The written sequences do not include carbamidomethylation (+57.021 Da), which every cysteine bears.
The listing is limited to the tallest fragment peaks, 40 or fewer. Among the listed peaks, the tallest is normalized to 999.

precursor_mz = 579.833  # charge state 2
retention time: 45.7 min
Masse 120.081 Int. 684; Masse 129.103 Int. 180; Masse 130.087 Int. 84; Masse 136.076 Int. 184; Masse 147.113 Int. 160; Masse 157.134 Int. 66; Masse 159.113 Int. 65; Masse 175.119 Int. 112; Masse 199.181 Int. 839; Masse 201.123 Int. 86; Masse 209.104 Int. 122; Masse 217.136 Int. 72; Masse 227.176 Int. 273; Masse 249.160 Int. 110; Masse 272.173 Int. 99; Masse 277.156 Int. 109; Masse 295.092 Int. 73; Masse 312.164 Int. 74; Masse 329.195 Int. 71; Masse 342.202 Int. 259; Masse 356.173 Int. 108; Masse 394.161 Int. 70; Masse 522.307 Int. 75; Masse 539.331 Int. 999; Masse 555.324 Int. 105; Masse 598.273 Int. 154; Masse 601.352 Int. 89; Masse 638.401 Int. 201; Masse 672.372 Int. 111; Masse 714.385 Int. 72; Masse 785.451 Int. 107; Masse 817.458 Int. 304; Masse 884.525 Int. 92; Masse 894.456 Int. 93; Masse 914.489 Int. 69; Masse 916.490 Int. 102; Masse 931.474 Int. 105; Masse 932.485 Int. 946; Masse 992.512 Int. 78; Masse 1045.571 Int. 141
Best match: unknown
Neutral mass: 1157.651 Da

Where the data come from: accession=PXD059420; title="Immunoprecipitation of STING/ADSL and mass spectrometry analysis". Sample species: Homo sapiens. The sample: strain: BT-549; material: cells; genotype: Flag-STING expression; treatment: anti-Flag immunoprecipitation. Proteins were subjected to digestion with trypsin. For these measurements the instrument was LTQ Orbitrap Elite and fragmentation was done by HCD.